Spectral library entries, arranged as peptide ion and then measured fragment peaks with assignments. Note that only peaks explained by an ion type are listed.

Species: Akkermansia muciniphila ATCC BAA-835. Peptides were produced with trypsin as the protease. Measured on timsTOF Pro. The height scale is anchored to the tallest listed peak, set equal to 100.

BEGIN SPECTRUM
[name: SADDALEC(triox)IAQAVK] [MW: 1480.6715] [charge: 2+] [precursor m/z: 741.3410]
mass	rel_int	assignment
317.219	46	y3
389.129	21	b4
442.156	18	b5-H2O
445.276	47	y4
460.167	20	b5
503.245	62	y9-NH3++
516.310	100	y5
555.232	15	b6-H2O
573.245	13	b6
629.397	8	y6
684.275	15	b7-H2O
702.290	8	b7
780.388	19	y7
853.286	11	b8
948.355	9	b9-H2O
966.369	10	b9
END SPECTRUM
Reliability: strong, 90%

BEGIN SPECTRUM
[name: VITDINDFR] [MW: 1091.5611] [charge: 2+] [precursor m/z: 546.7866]
mass	rel_int	assignment
314.203	2	b3
322.185	8	y2
330.168	3	internal ITD
429.234	3	b4
437.216	2	y3
537.786	2	precursor-H2O++
538.280	3	precursor-NH3++
551.256	13	y4
656.355	2	b6
664.340	27	y5
779.365	26	y6
862.400	4	y7-H2O
880.413	100	y7
993.504	12	y8
1092.568	7	precursor
END SPECTRUM
Reliability: very strong, 99%